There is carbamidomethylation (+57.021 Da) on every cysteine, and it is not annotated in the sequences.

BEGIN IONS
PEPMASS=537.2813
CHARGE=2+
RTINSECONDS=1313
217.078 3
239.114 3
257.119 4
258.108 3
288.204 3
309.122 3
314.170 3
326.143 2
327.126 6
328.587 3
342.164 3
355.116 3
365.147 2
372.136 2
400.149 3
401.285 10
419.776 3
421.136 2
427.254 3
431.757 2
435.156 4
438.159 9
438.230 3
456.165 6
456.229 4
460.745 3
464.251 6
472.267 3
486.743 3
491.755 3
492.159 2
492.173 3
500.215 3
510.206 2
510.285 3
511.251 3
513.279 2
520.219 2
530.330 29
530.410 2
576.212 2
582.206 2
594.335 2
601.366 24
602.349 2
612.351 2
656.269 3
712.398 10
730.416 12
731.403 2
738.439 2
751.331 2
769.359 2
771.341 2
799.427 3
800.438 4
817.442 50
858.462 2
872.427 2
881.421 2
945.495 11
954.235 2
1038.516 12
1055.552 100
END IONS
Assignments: y2 +LR (288.20) | y3 +L (401.29) | y4 +E (530.33) | y5 +A (601.37) | y6 +E (730.42) | y7 +S (817.44) | y8 +Q (945.50) | b2 +QQ (257.12) | y6-H2O (712.40) | y7-H2O (799.43) | y8-H2O^2+ (464.25) | b2-H2O (239.11) | b3-H2O (326.14) | b3-NH3 (327.13) | b4-NH3 (456.17) | b8-H2O (881.42) | internal AEL (314.17) | internal AELL (427.25)
Matches:
1. QQSEAELLR (0.99)
Molecular formula: C44H76N14O17 | Share of listed intensity explained: 45% | Cleavages seen: 7 of 8 | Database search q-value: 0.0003 | Organism: Caulobacter vibrioides | Neutral mass: 1072.548 Da

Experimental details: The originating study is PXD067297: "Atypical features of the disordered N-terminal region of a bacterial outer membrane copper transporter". Source organism: Caulobacter vibrioides NA1000. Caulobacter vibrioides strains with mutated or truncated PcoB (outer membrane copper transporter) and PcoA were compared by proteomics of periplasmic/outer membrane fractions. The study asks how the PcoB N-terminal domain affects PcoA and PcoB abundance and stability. Enzymatic digestion was performed using trypsin. MS/MS acquired on timsTOF Pro.